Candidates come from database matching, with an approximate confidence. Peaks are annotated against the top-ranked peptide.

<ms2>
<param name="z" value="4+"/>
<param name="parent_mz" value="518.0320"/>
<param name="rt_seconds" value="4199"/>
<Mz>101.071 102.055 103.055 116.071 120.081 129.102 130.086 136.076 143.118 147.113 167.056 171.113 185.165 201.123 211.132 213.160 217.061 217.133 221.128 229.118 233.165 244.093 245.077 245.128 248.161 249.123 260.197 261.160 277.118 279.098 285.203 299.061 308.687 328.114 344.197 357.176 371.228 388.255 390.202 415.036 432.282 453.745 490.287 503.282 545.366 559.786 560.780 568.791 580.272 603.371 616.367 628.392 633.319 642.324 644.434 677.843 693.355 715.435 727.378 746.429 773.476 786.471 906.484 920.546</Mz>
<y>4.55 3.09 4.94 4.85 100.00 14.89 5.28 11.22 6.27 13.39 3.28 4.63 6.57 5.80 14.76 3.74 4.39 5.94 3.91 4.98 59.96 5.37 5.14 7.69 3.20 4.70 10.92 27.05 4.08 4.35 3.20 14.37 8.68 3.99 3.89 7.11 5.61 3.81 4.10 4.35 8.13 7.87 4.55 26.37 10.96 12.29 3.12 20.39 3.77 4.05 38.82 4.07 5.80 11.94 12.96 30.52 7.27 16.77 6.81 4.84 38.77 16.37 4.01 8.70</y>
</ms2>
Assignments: 120.081 (F immonium), 616.367 (y5), 677.843 (b11^2), 503.282 (y4), 568.791 (b9^2), 715.435 (y6), 786.471 (y7), 129.102 (y1-18), 147.113 (y1), 559.786 (b9-18^2), 642.324 (b10^2), 136.076 (Y immonium), 260.197 (y2), 308.687 (y5^2), 453.745 (b7^2), 245.128 (int(PF)), 357.176 (int(LDQ)), 727.378 (b12^2), 185.165 (int(VL-28)), 143.118 (int(AV-28)), 217.133 (int(PF-28)), 201.123 (int(LD-28)), 633.319 (b10-18^2), 371.228 (y3-17), 244.093 (int(DQ)), 130.086 (y1-17), 245.077 (int(DE)), 229.118 (int(LD)), 249.123 (int(TF)), 171.113 (int(AV)), 101.071 (Q immonium), 279.098 (int(YD)), 628.392 (b5), 906.484 (b7), 221.128 (int(TF-28)), 344.197 (int(PFV)), 388.255 (y3), 213.160 (int(VL)), 285.203 (b2), 102.055 (E immonium)
Proposed peptide: KRPFVYDETFAVLDQLK (0.99)
Modifications: none; Chemical formula: C97H149N23O27; Theoretical neutral mass: 2068.0993 Da; Share of listed intensity explained: 64%; Measured neutral mass: 2068.099 Da; Stretches of unproven order: K1-R2, P3-V5, Y6-D7, E8-T9

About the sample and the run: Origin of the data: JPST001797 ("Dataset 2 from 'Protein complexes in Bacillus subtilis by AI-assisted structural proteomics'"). Source organism: Bacillus subtilis subsp. subtilis str. 168. The sample: strain: 168; material: cell debris (insoluble fraction); treatment: in-cell crosslinking with DSSO; fraction: SCX 17-21. The proteins underwent trypsin digestion. Mass spectrometer: Q Exactive HF.